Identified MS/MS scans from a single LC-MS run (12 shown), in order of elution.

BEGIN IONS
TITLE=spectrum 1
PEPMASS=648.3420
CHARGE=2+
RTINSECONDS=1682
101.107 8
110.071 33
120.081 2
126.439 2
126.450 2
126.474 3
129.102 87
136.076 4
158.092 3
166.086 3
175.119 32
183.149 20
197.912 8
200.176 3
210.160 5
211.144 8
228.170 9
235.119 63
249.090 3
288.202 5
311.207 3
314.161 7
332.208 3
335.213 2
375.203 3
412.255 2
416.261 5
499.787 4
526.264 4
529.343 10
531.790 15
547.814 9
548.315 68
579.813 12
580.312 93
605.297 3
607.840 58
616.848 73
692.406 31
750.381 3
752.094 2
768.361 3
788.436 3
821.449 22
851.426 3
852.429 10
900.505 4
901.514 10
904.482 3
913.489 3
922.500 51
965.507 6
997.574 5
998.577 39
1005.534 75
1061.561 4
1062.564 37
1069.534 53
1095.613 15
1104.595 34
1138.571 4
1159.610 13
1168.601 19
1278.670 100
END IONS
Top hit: HPPLTLM(ox)TVDR
Posterior probability: 90%
Chemical formula: C56H94N16O17S | Precursor error: -0.7 ppm
Identified fragments:
110.071 → imm H
158.092 → y1-NH3
175.119 → y1
235.119 → b2
314.161 → b3-H2O
547.814 → y10-CH4SO++
579.813 → y10++
750.381 → y6
851.426 → y7
1061.561 → y9

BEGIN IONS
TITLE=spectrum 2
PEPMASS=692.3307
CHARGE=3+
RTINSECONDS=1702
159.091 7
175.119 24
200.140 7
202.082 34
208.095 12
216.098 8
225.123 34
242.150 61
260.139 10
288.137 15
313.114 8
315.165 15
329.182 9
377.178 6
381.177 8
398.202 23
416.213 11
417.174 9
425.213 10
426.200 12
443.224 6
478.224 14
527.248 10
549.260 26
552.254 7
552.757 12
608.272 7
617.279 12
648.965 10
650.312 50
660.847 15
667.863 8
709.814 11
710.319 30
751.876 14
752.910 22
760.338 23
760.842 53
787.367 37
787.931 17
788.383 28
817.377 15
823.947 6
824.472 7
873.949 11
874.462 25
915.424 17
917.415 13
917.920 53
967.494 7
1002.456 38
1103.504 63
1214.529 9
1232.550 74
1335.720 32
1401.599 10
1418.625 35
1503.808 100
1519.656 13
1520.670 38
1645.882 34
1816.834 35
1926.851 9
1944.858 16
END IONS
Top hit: IQSNITWETSQHTATSDR
Posterior probability: 99%
Chemical formula: C86H135N27O33 | Precursor error: -0.6 ppm
Identified fragments:
159.091 → imm W
175.119 → y1
202.082 → int(SN)
216.098 → int(QS)
225.123 → b2-NH3
242.150 → b2
315.165 → int(SNI)
329.182 → b3
377.178 → y3
416.213 → int(SNIT)
417.174 → int(TWE)
425.213 → b4-H2O
426.200 → b4-NH3
443.224 → b4
478.224 → y4
549.260 → y5
552.254 → y10++
608.272 → y11-NH3++
650.312 → y6
709.814 → y12++
760.338 → y13++
787.367 → y7
915.424 → y8
917.415 → y16++
1002.456 → y9
1103.504 → y10
1214.529 → y11-H2O
1232.550 → y11
1401.599 → y12-NH3
1418.625 → y12
1519.656 → y13
1944.858 → y17-NH3

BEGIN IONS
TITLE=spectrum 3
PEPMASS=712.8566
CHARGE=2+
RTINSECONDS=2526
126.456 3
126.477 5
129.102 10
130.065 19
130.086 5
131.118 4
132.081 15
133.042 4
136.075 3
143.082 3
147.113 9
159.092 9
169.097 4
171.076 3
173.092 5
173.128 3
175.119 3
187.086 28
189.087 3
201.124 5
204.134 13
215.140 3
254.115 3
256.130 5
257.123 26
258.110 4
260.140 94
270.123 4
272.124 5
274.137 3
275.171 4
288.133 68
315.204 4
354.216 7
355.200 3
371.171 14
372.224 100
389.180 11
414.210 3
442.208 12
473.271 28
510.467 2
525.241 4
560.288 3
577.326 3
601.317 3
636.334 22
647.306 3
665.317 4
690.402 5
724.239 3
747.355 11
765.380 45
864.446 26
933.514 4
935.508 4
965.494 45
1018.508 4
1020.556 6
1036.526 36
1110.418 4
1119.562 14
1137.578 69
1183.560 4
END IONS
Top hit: TWTATVEYTPAGK
Posterior probability: 99%
Chemical formula: C65H97N15O21 | Precursor error: +0.2 ppm
Identified fragments:
129.102 → y1-H2O
130.086 → y1-NH3
136.075 → imm Y
147.113 → y1
159.092 → imm W
169.097 → int(PA)
173.092 → int(TA)
173.128 → int(TV-CO)
201.124 → int(TV)
204.134 → y2
256.130 → int(TAT-H2O)
260.140 → a2
270.123 → b2-H2O
274.137 → int(TAT)
275.171 → y3
288.133 → b2
354.216 → y4-H2O
355.200 → y4-NH3
371.171 → b3-H2O
372.224 → y4
389.180 → b3
442.208 → b4-H2O
473.271 → y5
560.288 → y11-H2O++
636.334 → y6
765.380 → y7
864.446 → y8
965.494 → y9
1036.526 → y10
1119.562 → y11-H2O
1137.578 → y11

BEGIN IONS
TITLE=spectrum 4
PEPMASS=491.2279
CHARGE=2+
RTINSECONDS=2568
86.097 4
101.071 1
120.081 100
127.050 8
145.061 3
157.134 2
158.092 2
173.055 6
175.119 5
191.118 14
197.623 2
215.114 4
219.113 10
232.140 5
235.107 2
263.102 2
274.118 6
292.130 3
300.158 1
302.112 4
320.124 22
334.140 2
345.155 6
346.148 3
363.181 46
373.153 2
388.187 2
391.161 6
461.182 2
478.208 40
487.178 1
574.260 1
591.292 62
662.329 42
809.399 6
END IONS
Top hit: GDFALDMGR
Posterior probability: 99%
Chemical formula: C41H64N12O14S | Precursor error: +2.7 ppm
Identified fragments:
86.097 → imm L/I
120.081 → imm F
145.061 → a2
158.092 → y1-NH3
173.055 → b2
175.119 → y1
191.118 → int(FA-CO)
215.114 → y2-NH3
219.113 → int(FA)
232.140 → y2
235.107 → int(DF-CO)
263.102 → int(DF)
292.130 → a3
300.158 → int(ALD)
302.112 → b3-H2O
320.124 → b3
334.140 → int(DFA)
363.181 → y3
373.153 → b4-H2O
391.161 → b4
461.182 → y4-NH3
478.208 → y4
574.260 → y5-NH3
591.292 → y5
662.329 → y6
809.399 → y7

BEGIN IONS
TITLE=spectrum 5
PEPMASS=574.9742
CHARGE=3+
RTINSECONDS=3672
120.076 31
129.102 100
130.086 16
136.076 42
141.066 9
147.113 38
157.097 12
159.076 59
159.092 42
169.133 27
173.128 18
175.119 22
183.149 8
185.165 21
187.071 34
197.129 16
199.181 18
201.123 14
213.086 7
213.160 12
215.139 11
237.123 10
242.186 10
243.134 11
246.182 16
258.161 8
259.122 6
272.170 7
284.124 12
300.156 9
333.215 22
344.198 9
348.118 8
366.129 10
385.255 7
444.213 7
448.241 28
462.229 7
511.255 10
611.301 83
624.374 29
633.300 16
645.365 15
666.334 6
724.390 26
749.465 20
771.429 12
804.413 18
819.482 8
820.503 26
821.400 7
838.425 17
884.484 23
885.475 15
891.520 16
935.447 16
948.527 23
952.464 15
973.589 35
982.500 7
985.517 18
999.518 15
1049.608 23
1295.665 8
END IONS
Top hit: DALKPVFNNLYDSVK
Posterior probability: 99%
Chemical formula: C79H123N19O24 | Precursor error: +1.1 ppm
Identified fragments:
129.102 → y1-H2O
130.086 → y1-NH3
136.076 → imm Y
147.113 → y1
159.076 → a2
169.133 → int(PV-CO)
187.071 → b2
197.129 → int(PV)
242.186 → int(LK)
246.182 → y2
300.156 → b3
333.215 → y3
344.198 → int(PVF)
348.118 → int(YDS-H2O)
366.129 → int(YDS)
448.241 → y4
611.301 → y5
624.374 → b6
724.390 → y6
771.429 → b7
821.400 → y7-NH3
838.425 → y7
885.475 → b8
935.447 → y8-NH3
952.464 → y8
982.500 → b9-NH3
999.518 → b9
1295.665 → y11

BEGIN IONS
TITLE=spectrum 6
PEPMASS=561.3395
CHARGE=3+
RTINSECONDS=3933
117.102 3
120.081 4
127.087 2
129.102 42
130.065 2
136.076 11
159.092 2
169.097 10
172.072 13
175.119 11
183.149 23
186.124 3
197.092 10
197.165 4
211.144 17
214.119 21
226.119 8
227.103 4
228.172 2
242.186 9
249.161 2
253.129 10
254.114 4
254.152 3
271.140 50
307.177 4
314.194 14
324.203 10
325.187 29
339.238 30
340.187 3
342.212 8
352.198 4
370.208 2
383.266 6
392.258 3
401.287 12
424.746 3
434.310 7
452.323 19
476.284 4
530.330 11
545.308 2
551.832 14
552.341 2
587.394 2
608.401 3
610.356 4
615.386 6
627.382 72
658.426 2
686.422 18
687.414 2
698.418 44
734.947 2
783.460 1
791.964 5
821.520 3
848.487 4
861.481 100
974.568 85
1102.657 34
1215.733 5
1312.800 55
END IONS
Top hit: VNGVPLKLYAPEILR
Posterior probability: 99%
Chemical formula: C79H132N20O20 | Precursor error: +2.4 ppm
Identified fragments:
136.076 → imm Y
169.097 → int(AP)
172.072 → int(NG)
175.119 → y1
183.149 → int(PL-CO)
186.124 → a2
197.092 → b2-NH3
211.144 → int(PL)
214.119 → b2
227.103 → int(PE)
242.186 → int(LK)
253.129 → b3-H2O
254.114 → b3-NH3
254.152 → int(GVP)
271.140 → b3
314.194 → y5++
339.238 → int(PLK)
340.187 → int(PEI)
342.212 → a4
352.198 → b4-H2O
370.208 → b4
401.287 → y3
452.323 → int(PLKL)
476.284 → int(KLYA)
530.330 → y4
551.832 → y9++
610.356 → y5-NH3
615.386 → int(PLKLY)
627.382 → y5
686.422 → int(PLKLYA)
698.418 → y6
734.947 → y13++
783.460 → y14-NH3++
791.964 → y14++
821.520 → b8
861.481 → y7
974.568 → y8
1102.657 → y9
1215.733 → y10
1312.800 → y11

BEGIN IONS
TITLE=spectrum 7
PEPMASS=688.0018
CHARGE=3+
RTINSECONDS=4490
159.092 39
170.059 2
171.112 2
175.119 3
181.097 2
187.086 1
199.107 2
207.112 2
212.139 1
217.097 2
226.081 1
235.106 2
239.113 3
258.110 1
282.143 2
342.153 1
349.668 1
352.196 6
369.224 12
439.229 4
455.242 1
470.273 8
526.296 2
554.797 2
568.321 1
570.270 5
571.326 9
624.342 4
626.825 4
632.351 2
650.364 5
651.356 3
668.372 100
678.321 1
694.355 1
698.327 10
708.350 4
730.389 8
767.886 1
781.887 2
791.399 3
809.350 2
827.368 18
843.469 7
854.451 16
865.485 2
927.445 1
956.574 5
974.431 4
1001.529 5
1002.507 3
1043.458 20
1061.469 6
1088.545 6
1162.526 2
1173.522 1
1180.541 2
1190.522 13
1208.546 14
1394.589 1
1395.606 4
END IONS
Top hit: HTSLMQEFSFWPTTPPR
Posterior probability: 99%
Chemical formula: C95H136N24O26S | Precursor error: +2.8 ppm
Identified fragments:
159.092 → imm W
171.112 → int(PT-CO)
175.119 → y1
181.097 → int(PT-H2O)
199.107 → int(PT)
207.112 → int(FS-CO)
217.097 → int(FS-H2O)
235.106 → int(FS)
239.113 → b2
258.110 → int(QE)
349.668 → b6++
352.196 → y3-NH3
369.224 → y3
439.229 → b4
470.273 → y4
570.270 → b5
571.326 → y5
650.364 → y6-H2O
668.372 → y6
698.327 → b6
809.350 → b7-H2O
827.368 → b7
854.451 → y7
974.431 → b8
1001.529 → y8
1043.458 → b9-H2O
1061.469 → b9
1088.545 → y9
1180.541 → a10
1190.522 → b10-H2O
1208.546 → b10

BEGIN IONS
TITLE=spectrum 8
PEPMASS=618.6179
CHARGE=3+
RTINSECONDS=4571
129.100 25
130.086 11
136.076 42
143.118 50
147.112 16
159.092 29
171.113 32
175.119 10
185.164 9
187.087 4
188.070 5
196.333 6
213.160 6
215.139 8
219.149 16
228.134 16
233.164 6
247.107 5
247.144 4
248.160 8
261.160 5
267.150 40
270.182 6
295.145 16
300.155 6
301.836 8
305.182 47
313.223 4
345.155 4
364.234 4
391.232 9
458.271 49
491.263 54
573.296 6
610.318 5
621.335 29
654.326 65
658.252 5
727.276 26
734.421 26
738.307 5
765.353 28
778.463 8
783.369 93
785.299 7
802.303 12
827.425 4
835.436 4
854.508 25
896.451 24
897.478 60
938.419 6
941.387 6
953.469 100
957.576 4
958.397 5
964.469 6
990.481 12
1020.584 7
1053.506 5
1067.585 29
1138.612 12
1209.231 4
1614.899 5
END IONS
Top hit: FFTDM(ox)SGVGLEYWGTK
Posterior probability: 99%
Chemical formula: C86H120N18O26S | Precursor error: -1.2 ppm
Identified fragments:
130.086 → y1-NH3
136.076 → imm Y
143.118 → int(GL-CO)
147.112 → y1
159.092 → imm W
171.113 → int(GL)
248.160 → y2
267.150 → a2
270.182 → int(VGL)
295.145 → b2
300.155 → int(GLE)
305.182 → y3
345.155 → int(WGT)
491.263 → y4
654.326 → y5
658.252 → b5
727.276 → b6-H2O
738.307 → b7-CH4SO
765.353 → y6-H2O
783.369 → y6
802.303 → b7
896.451 → y7
953.469 → y8
958.397 → b9

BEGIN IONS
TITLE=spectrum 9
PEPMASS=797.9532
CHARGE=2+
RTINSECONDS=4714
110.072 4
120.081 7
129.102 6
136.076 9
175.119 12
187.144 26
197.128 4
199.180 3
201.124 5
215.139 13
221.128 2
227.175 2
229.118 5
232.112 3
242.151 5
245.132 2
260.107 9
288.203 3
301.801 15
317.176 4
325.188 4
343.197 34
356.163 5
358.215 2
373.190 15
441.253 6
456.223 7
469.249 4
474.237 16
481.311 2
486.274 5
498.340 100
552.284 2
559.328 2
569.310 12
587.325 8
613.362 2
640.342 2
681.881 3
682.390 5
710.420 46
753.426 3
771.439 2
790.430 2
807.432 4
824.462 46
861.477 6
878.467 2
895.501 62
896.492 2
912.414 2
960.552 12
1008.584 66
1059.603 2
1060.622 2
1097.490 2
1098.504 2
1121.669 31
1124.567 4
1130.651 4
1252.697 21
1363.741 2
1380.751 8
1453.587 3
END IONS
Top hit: TIQMLLANPDPILR
Posterior probability: 99%
Chemical formula: C71H123N19O20S | Precursor error: +0.4 ppm
Identified fragments:
175.119 → y1
187.144 → a2
197.128 → b2-H2O
199.180 → int(LL-CO)
215.139 → b2
227.175 → int(LL)
232.112 → int(QM-CO)
242.151 → int(IQ)
245.132 → int(ML)
260.107 → int(QM)
288.203 → y2
325.188 → b3-H2O
343.197 → b3
358.215 → int(MLL)
373.190 → int(IQM)
456.223 → b4-H2O
474.237 → b4
481.311 → y4-NH3
486.274 → int(IQML)
498.340 → y4
559.328 → a5
569.310 → b5-H2O
587.325 → b5
613.362 → y5
681.881 → y12-H2O++
682.390 → b6-H2O
710.420 → y6
753.426 → b7-H2O
771.439 → b7
807.432 → y7-NH3
824.462 → y7
878.467 → y8-NH3
895.501 → y8
1008.584 → y9
1121.669 → y10
1252.697 → y11
1363.741 → y12-NH3

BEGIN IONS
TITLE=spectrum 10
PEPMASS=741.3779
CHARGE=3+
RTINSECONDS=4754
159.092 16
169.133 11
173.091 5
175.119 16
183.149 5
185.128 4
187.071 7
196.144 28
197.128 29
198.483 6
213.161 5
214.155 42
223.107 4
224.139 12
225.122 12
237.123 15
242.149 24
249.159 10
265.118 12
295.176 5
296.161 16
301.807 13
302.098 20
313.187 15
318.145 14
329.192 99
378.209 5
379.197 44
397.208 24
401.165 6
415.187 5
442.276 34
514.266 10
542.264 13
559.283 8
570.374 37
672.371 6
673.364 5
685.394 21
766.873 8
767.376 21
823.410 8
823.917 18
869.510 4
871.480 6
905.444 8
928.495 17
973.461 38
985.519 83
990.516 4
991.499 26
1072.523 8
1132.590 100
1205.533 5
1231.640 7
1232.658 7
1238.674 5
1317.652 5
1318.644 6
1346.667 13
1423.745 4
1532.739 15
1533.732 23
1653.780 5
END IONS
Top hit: QLATYIGEDVFGGWDKLPGR
Posterior probability: 99%
Chemical formula: C102H152N26O30 | Precursor error: -2.2 ppm
Identified fragments:
159.092 → imm W
173.091 → int(AT)
175.119 → y1
185.128 → int(LA)
187.071 → int(GE)
214.155 → a2
224.139 → b2-H2O
225.122 → b2-NH3
237.123 → int(TY-CO)
242.149 → b2
265.118 → int(TY)
295.176 → b3-H2O
296.161 → b3-NH3
302.098 → int(GED)
313.187 → b3
329.192 → y3
397.208 → b4-NH3
401.165 → int(GEDV)
442.276 → y4
559.283 → b5-H2O
570.374 → y5
672.371 → b6-H2O
673.364 → b6-NH3
685.394 → y6
766.873 → y14++
823.410 → y15++
871.480 → y7
928.495 → y8
973.461 → b9-H2O
985.519 → y9
1072.523 → b10-H2O
1132.590 → y10
1231.640 → y11
1346.667 → y12
1532.739 → y14
1533.732 → y14 isotope

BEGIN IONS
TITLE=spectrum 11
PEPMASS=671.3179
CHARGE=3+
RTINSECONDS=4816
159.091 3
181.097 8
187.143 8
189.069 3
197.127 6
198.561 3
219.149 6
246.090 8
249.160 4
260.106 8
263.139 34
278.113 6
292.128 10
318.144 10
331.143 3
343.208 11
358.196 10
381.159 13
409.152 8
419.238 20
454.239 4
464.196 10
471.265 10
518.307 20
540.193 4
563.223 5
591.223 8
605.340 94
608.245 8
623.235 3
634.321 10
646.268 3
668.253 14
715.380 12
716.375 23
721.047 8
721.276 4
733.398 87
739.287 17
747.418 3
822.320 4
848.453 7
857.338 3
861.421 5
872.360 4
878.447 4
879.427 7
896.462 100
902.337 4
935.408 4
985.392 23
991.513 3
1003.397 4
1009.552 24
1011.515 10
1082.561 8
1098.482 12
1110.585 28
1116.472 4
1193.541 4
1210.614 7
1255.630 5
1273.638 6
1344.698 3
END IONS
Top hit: NLGAYPANILQYAC(cam)QC(cam)R
Posterior probability: 90%
Chemical formula: C86H134N26O26S2 | Precursor error: -4.2 ppm
Identified fragments:
292.128 → int(GAY)
623.235 → y4
857.338 → y6
896.462 → b9-H2O
985.392 → y7
1009.552 → b10-H2O
1098.482 → y8

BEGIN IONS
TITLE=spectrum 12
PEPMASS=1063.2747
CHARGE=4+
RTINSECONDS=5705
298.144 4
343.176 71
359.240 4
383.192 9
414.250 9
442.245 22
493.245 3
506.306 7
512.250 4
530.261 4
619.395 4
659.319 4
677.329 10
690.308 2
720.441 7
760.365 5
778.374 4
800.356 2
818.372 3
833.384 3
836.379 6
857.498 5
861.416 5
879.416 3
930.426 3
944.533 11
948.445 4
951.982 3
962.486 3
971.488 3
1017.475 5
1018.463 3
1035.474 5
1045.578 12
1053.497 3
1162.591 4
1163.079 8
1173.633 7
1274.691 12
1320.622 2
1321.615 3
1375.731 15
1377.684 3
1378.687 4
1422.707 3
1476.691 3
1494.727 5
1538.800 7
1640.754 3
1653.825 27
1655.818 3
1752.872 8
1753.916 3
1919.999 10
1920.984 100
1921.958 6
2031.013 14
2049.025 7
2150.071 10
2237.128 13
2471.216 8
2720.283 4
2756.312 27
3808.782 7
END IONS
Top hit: GVWVPSPTFFTTSSPSTFSSTQPAVDYTTQTSHTLFLAR
Posterior probability: 99%
Chemical formula: C194H285N47O61 | Precursor error: +1.2 ppm
Identified fragments:
343.176 → b3
359.240 → y3
383.192 → int(PSPT)
414.250 → a4
442.245 → b4
493.245 → int(PTFF)
506.306 → y4
530.261 → int(PSPTF)
619.395 → y5
677.329 → int(PSPTFF)
720.441 → y6
857.498 → y7
944.533 → y8
951.982 → y17-H2O++
971.488 → b9
1045.578 → y9
1162.591 → y21++
1173.633 → y10
1274.691 → y11
1321.615 → y24-NH3++
1375.731 → y12
1378.687 → y25++
1476.691 → b14-H2O
1494.727 → b14
1538.800 → y13
1653.825 → y14
1752.872 → y15
1920.984 → y17
2031.013 → y18-H2O
2049.025 → y18
2150.071 → y19
2237.128 → y20
2471.216 → y22
2756.312 → y25
3808.782 → y35

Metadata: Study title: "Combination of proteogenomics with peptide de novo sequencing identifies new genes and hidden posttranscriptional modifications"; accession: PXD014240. The biological source of the sample is Sordaria macrospora. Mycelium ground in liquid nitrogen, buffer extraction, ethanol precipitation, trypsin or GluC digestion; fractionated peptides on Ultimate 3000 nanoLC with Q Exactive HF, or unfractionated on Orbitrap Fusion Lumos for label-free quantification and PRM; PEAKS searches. Proteolytic enzyme: trypsin.